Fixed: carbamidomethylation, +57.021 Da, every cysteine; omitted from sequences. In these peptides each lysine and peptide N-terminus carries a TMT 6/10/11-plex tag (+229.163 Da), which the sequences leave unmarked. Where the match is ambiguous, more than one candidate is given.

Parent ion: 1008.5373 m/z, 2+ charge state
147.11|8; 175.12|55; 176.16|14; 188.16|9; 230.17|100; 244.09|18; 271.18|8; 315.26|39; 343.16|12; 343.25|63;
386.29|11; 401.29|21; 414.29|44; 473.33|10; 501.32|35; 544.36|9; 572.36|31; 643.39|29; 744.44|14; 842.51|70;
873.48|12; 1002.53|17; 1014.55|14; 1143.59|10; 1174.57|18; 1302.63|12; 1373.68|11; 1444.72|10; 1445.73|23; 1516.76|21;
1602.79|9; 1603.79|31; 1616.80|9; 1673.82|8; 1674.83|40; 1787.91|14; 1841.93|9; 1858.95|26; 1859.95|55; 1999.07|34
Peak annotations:
- 175.12: y1+
- 230.17: tag ion
- 244.09: int. GDA
- 271.18: y2-NH3+
- 315.26: a1+
- 343.25: b1+
- 386.29: a2+
- 401.29: y3+
- 414.29: b2+
- 473.33: a3+
- 501.32: b3+
- 544.36: a4+
- 572.36: b4+
- 643.39: b5+
- 744.44: b6+
- 842.51: y8+
- 873.48: b7+
- 1002.53: b8+
- 1014.55: y10+
- 1143.59: y11+
- 1174.57: b10+
- 1302.63: b12+
- 1373.68: y13+
- 1444.72: y14+
- 1602.79: y16+
- 1673.82: y17+
Proposed sequence: LASAATEEGDAGLAEILR
Assignment confidence: 0.90
Modifications: only the fixed ones
Molecular formula: C83[13C]4H147N22[15N]O31
Theoretical neutral mass: 2015.0738 Da
Mass error: -6.8 ppm
Backbone bonds with an ion: 12 of 17
From protein: ADP-ribosylation factor-binding protein GGA1 (NEMVEDRAFT_v1g240781, A7RUG6)
Measured neutral mass: 2015.060 Da
Stretches of unproven order: G9-D10, A11-G12, L13-E15

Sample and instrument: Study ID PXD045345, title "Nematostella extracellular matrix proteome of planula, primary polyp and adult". The analysed material came from Nematostella vectensis. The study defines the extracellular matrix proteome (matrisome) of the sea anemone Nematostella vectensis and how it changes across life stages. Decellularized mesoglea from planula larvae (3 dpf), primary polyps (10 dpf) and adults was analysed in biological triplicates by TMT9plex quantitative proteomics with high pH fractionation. Sample details: material: decellularized mesoglea (extracellular matrix). Digested with trypsin. Acquired on Q Exactive.